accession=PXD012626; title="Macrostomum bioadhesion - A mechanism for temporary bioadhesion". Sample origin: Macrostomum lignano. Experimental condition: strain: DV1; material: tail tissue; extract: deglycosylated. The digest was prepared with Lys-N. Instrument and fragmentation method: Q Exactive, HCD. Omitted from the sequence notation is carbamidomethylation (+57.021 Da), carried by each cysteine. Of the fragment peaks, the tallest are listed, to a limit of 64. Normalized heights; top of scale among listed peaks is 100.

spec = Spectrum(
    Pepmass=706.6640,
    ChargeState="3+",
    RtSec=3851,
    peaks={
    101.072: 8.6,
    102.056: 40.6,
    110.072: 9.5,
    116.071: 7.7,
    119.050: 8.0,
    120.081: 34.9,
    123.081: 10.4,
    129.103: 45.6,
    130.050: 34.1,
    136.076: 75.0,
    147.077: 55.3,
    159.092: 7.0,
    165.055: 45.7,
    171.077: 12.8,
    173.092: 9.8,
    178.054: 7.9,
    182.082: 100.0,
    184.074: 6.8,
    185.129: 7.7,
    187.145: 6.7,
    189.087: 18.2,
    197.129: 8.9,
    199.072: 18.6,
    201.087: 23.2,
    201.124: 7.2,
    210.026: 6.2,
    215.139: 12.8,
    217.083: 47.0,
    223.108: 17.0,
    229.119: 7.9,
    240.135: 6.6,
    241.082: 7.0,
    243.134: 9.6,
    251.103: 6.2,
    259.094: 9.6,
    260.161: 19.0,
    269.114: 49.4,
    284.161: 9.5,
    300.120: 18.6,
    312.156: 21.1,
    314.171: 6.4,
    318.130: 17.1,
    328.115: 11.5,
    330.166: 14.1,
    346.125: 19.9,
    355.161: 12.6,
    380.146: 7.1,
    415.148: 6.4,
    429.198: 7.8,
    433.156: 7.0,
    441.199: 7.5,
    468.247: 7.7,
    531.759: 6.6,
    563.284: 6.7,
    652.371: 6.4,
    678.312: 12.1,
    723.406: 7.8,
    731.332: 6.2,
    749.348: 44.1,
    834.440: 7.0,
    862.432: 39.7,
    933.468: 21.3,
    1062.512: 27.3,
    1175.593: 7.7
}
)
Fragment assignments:
182.082	y1 +Y
269.114	y2 +S
563.284	b5
678.312	b6 +D
749.348	b7 +A
862.432	b8 +I
933.468	b9 +A
1062.512	b10 +E
531.759	b10^2+
1175.593	b11 +L
251.103	y2-18
380.146	y3-18
284.161	b3-17
731.332	b7-18
834.440	a8
312.156	internal LDT-18
314.171	internal IAE
328.115	internal SEE-18
330.166	internal LDT
346.125	internal SEE
429.198	internal AELD
433.156	internal SEES
102.056	Imm-E
120.081	Imm-F
136.076	Imm-Y
Likeliest peptide: KTAFDDAIAELDTLSEESY
Chance of being right: 0.99
Chemical formula: C92H140N20O37 | Monoisotopic mass: 2116.9688 Da | Explained intensity: 50% | Residues whose order the peaks leave open: K1-D5, D12-E17